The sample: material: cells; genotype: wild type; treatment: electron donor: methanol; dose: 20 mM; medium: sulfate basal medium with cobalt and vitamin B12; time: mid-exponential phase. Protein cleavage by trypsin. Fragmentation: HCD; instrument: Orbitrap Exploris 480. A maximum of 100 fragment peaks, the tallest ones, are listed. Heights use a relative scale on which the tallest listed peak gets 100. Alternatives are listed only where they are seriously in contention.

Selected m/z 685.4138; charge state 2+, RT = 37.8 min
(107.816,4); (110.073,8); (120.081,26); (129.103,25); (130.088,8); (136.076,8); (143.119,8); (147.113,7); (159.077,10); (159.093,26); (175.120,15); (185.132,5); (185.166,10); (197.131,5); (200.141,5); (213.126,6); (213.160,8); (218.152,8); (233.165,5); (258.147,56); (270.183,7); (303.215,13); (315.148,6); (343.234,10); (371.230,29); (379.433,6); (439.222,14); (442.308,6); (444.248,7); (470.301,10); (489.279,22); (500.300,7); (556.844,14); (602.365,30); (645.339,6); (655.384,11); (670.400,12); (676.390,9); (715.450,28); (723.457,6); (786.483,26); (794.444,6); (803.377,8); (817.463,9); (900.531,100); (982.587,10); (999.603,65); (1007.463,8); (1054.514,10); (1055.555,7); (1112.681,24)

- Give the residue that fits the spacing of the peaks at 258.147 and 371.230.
  For a gap of 113.083, the match is leucine or isoleucine (L/I), with residue mass 113.084.

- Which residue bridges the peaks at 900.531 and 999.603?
  Observed 99.072, residue mass 99.068, matched to valine (V).

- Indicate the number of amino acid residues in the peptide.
  Peptide length = 13 residues.

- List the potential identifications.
  TGVLVNAIIGEKR
Probability correct: 99%

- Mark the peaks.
  159.077 = b2 | 175.120 = y1 | 185.166 = internal VL-CO | 213.160 = internal VL | 258.147 = b3 | 270.183 = internal GVL | 303.215 = y2 | 343.234 = a4 | 371.230 = b4 | 442.308 = a5 | 470.301 = b5 | 489.279 = y4 | 500.300 = y9^2 | 556.844 = y10^2 | 602.365 = y5 | 655.384 = b7 | 715.450 = y6 | 786.483 = y7 | 900.531 = y8 | 982.587 = y9-NH3 | 999.603 = y9 | 1112.681 = y10